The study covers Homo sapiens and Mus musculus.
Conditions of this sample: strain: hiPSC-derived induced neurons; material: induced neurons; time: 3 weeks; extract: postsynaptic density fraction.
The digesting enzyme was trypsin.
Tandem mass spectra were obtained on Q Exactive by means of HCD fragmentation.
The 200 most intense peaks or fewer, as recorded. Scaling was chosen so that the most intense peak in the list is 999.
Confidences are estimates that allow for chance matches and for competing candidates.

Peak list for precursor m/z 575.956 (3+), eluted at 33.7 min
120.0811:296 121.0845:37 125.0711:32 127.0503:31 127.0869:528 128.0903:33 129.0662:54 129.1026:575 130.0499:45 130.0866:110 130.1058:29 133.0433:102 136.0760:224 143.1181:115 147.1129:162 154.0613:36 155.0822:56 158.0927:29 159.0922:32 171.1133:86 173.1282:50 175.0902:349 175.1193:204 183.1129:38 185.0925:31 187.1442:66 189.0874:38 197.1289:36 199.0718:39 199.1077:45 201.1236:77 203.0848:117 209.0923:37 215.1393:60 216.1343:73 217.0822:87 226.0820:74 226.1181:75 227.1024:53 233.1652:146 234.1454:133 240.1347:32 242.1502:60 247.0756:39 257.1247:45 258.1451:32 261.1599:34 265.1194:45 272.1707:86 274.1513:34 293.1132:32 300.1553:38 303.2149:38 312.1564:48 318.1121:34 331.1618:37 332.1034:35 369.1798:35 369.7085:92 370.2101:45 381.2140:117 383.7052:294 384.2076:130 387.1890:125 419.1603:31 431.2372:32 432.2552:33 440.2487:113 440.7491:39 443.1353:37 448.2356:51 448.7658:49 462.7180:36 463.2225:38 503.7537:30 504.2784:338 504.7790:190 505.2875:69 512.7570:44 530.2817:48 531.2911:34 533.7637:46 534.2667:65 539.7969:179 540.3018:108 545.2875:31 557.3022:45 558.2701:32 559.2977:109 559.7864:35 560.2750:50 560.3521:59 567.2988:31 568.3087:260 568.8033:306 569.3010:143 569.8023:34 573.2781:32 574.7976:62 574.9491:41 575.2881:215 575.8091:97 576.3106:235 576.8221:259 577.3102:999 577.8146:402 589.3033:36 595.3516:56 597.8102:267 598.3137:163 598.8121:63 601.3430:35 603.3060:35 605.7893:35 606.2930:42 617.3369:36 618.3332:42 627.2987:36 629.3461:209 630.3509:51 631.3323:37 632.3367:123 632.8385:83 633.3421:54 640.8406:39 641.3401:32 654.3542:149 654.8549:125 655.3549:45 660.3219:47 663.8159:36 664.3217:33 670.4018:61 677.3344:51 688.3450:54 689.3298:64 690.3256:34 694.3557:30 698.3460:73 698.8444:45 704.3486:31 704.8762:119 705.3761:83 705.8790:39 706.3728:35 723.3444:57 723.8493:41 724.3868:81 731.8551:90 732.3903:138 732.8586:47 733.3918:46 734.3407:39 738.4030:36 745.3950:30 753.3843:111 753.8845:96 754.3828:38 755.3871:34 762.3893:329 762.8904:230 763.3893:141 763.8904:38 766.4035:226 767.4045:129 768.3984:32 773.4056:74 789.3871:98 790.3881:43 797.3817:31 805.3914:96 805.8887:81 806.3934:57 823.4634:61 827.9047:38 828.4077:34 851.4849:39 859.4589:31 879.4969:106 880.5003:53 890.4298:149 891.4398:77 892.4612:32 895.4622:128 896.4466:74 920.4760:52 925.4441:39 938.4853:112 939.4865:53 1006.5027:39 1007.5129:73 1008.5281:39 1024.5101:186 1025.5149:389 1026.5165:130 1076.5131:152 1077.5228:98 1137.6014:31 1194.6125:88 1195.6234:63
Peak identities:
129.1026 → y1-18
175.0902 → a2
762.3893 → y13^2
597.8102 → y10^2
762.8904 → y13^2+i
136.0760 → Imm-Y
1024.5101 → y8
598.3137 → y10^2+i
147.1129 → y1
654.3542 → y11^2
763.3893 → y13^2+2i
895.4622 → y7
387.1890 → int(DTLG)
654.8549 → y11^2+i
704.8762 → y12^2
203.0848 → b2
753.3843 → y13-18^2
130.0866 → y1-17
753.8845 → y13-18^2+i
1194.6125 → y10
705.3761 → y12^2+i
598.8121 → y10^2+2i
1195.6234 → y10+i
560.3521 → y4
448.2356 → y7^2
655.3549 → y11^2+2i
512.7570 → y8^2
1006.5027 → y8-18
705.8790 → y12^2+2i
303.2149 → y2
754.3828 → y13-18^2+2i
763.8904 → y13^2+3i
300.1553 → int(GIE)
827.9047 → y14^2
463.2225 → int(GIEY)
318.1121 → b3
828.4077 → y14^2+i
432.2552 → y3
419.1603 → b4
1137.6014 → y9
503.7537 → y8-18^2
130.1058 → y1-18+i
Candidate: AMDTLGIEYGDKERK
Conf.: 0.99
Formula: C73H120N20O26S; Calculated mass: 1724.8403 Da; Intensity explained: 26%; Cleavages seen: 12 of 14; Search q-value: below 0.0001; Organism: Homo sapiens; Neutral mass: 1724.846 Da